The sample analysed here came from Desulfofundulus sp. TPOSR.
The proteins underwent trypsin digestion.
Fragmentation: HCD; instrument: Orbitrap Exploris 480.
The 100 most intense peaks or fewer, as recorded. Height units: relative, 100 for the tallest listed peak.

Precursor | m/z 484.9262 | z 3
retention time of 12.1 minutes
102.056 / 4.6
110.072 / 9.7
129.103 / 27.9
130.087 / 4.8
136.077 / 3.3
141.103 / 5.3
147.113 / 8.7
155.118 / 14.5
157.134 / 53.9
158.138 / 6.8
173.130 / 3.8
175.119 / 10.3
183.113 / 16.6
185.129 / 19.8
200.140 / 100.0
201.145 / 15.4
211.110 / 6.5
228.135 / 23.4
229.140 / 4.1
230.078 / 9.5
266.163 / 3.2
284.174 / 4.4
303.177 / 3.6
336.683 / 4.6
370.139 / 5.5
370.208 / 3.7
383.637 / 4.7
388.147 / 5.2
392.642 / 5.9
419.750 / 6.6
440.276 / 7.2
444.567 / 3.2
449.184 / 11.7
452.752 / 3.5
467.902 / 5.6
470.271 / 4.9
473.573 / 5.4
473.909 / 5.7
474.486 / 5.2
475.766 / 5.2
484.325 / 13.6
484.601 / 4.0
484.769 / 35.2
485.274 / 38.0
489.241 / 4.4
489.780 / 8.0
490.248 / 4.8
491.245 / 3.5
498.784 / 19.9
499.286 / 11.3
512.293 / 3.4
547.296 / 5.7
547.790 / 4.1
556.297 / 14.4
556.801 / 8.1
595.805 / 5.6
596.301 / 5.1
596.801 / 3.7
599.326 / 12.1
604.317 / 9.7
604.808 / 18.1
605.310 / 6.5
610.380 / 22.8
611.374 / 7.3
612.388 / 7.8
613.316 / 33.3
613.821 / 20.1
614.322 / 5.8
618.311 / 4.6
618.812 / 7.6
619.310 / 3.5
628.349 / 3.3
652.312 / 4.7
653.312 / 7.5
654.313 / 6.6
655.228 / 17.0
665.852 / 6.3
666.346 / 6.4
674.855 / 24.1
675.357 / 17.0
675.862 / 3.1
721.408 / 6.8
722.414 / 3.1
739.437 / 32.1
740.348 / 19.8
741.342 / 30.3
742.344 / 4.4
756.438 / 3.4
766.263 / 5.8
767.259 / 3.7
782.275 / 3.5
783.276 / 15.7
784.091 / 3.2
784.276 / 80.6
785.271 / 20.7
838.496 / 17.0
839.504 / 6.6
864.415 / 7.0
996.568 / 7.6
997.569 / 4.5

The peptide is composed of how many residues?
It contains 13 residues.

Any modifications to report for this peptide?
No reportable modification.

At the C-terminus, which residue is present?
Lysine, written K.

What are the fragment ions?
  147.11 y1 +K
  284.17 y2 +H
  440.28 y3 +R
  610.38 y5 +GI
  739.44 y6 +E
  370.21 y6++
  838.50 y7 +V
  419.75 y7++
  470.27 y8++ +T
  996.57 y9 +G
  498.78 y9++
  556.30 y10++ +D
  613.32 y11++ +N
  228.14 b2 +NL
  129.10 y1-H2O
  130.09 y1-NH3
  266.16 y2-H2O
  721.41 y6-H2O
  489.78 y9-H2O++
  547.30 y10-H2O++
  547.79 y10-NH3++
  604.32 y11-H2O++
  604.81 y11-NH3++
  211.11 b2-NH3
  200.14 a2
  388.15 int. NDGT
  102.06 immonium E
  110.07 immonium H
  201.15 a2 isotope
  229.14 b2 isotope
  499.29 y9++ isotope
  556.80 y10++ isotope
  605.31 y11-NH3++ isotope
  613.82 y11++ isotope
  614.32 y11++ 2nd isotope
  722.41 y6-H2O isotope
  839.50 y7 isotope
  997.57 y9 isotope

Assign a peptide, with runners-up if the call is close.
NLNDGTVEGIRHK (99%)

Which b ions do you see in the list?
b2.

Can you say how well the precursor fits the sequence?
Calculated m/z: 484.9233; error: +6.0 ppm.

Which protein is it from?
Carbamoyl phosphate synthase small chain (carA, A0A6N7IS43, Desulfofundulus thermobenzoicus), residues 311 to 323 (not unique: other genes encoding it, 1).